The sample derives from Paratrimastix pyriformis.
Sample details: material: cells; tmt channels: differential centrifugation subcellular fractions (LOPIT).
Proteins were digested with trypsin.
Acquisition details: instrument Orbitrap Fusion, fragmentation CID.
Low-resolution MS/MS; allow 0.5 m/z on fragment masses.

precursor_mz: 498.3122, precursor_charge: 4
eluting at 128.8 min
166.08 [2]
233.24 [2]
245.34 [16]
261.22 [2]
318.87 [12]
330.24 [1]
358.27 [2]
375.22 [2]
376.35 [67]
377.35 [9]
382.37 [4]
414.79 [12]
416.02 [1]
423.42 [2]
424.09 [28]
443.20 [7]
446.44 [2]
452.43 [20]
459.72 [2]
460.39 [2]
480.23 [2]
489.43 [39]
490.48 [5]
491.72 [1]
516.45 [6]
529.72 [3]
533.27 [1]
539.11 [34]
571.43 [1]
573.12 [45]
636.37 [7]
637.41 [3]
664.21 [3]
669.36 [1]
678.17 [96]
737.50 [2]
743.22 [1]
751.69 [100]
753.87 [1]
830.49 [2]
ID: [TMT6plex]-AHTLEHLLPLFLK[TMT6plex]
Est. probability: 99%
Mods: a TMT 6/10/11-plex tag on the N-terminus and a TMT 6/10/11-plex tag on K13
Elemental formula: C90[13C]8H158N20[15N]2O21
Monoisotopic mass: 1989.2181 Da
Backbone bonds with an ion: 7 of 12
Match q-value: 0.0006
Taxon: Paratrimastix pyriformis
Neutral mass: 1989.220 Da
Peak labels:
376.35: y1
489.43: y2
245.34: y2++
636.37: y3
318.87: y3++
424.09: y5++
480.23: y6++
459.72: b6++
516.45: b7++
573.12: b8++
414.79: b9+++
678.17: b10++
452.43: b10+++
751.69: b11++
539.11: b12+++ or b3
377.35: y1 M+1
490.48: y2 M+1
637.41: y3 M+1